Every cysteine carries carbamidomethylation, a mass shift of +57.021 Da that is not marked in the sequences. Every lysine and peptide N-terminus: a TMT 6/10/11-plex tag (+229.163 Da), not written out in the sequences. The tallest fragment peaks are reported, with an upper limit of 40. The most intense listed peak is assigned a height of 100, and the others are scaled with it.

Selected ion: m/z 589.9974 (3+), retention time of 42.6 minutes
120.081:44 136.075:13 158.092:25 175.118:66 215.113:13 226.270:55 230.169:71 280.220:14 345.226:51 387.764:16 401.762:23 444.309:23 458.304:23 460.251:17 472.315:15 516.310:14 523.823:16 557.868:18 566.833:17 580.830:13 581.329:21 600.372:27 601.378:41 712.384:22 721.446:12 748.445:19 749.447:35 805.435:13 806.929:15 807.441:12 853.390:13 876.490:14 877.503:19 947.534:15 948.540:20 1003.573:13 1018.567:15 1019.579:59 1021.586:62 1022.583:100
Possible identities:
  KNTIMFDDIGR, 0.99
Explained intensity: 35%
Cleavages seen: 6 of 10
Source protein: Ubiquitin-like domain-containing CTD phosphatase 1 (UBLCP1, Q8WVY7)
Location: 246-256
Protein's organism: Homo sapiens
Precursor neutral mass: 1766.970 Da
Stretches of unproven order: K1-T3, F6-D7, I9-G10
Ion assignments:
mz,ion
175.118,y1
345.226,y3
460.251,y4
853.390,y7
401.762,b3^2+
458.304,b4^2+
523.823,b5^2+
712.384,b8^2+
158.092,y1-NH3
215.113,y2-NH3
120.081,F immonium
230.169,intact tag

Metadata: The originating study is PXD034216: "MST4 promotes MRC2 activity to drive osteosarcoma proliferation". The specimen is from Homo sapiens. Recorded for this sample: strain: SaOS-2; material: osteosarcoma cells; tmt mix: MST4 overexpression and empty vector control, three replicates each. Cleaved with trypsin. How were the spectra acquired? On Orbitrap Fusion, using HCD.